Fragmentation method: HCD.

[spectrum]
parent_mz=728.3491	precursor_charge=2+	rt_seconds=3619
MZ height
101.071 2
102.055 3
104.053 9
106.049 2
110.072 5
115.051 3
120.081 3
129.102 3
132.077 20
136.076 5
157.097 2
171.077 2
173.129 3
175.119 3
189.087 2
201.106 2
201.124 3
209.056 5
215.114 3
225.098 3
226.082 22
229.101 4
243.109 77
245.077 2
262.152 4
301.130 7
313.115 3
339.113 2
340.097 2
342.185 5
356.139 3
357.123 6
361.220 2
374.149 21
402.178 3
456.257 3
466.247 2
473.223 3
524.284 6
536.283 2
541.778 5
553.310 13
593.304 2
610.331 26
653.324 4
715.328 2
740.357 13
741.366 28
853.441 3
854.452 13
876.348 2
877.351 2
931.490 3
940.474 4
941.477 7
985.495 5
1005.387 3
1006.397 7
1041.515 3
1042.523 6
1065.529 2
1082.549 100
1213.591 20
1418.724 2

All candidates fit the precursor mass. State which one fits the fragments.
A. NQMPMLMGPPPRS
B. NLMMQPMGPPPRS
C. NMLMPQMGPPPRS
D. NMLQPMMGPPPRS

Which one? A, NQMPMLMGPPPRS. Matched b and y ions stand at 14 for A, 7 for B, 7 for C and 7 for D.

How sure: confident, 99%
Labelled peaks: y1 = 106.049, y2 = 262.152, y4 = 456.257, y5 = 553.310, y6 = 610.331, y7 = 741.366, y8 = 854.452, y9 = 985.495, y10 = 1082.549, y10++ = 541.778, y11 = 1213.591, b2 = 243.109, b3 = 374.149, b6 = 715.328, y5-NH3 = 536.283, y6-NH3 = 593.304, y10-NH3 = 1065.529, b2-H2O = 225.098, b2-NH3 = 226.082, b3-H2O = 356.139, b3-NH3 = 357.123, a2 = 215.114, internal MP-CO = 201.106, internal MP = 229.101, internal PML = 342.185, internal MPML = 473.223, imm. Q = 101.071, imm. M = 104.053